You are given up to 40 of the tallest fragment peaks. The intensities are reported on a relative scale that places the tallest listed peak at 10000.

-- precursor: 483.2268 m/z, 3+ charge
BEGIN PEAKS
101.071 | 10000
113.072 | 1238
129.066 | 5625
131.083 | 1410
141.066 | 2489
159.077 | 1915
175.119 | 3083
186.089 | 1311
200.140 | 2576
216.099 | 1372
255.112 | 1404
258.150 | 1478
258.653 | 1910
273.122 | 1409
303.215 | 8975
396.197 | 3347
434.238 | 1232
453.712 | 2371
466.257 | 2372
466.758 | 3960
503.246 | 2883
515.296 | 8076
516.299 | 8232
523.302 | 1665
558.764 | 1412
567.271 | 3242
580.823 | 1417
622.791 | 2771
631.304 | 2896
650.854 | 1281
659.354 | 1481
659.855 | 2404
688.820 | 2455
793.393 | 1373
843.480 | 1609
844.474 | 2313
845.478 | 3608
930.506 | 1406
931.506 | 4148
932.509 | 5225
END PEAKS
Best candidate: ADQQVDDRVMDR (0.99)
PTMs: none | Elemental formula: C56H94N20O23S | Monoisotopic mass: 1446.6521 Da | Precursor error: +4.4 ppm | Matched intensity: 32% | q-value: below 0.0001 | Measured neutral mass: 1446.659 Da
Identified fragments: 175.119 y1, 396.197 y6++, 453.712 y7++, 503.246 y8++, 567.271 y9++, 631.304 y10++, 688.820 y11++, 273.122 y2-NH3, 558.764 y9-NH3++, 622.791 y10-NH3++, 159.077 a2, 101.071 imm(Q)

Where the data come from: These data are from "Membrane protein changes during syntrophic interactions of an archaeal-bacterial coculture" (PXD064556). Species in the dataset: Nitratidesulfovibrio vulgaris str. Hildenborough and Methanococcus maripaludis S2. The study examines how membrane proteins change when the methanogenic archaeon Methanococcus maripaludis grows in syntrophic coculture with the bacterium Desulfovibrio vulgaris. Monocultures of each partner and cocultures were grown anaerobically in CCMA medium to stationary phase, in 5 biological replicates each, and analysed by label-free proteomics. The sample: material: whole cells; medium: CCMA medium, anaerobic, 37 °C; time: stationary phase. Peptides were generated by digestion with trypsin. Spectra were acquired by HCD fragmentation; the instrument was Orbitrap Exploris 480.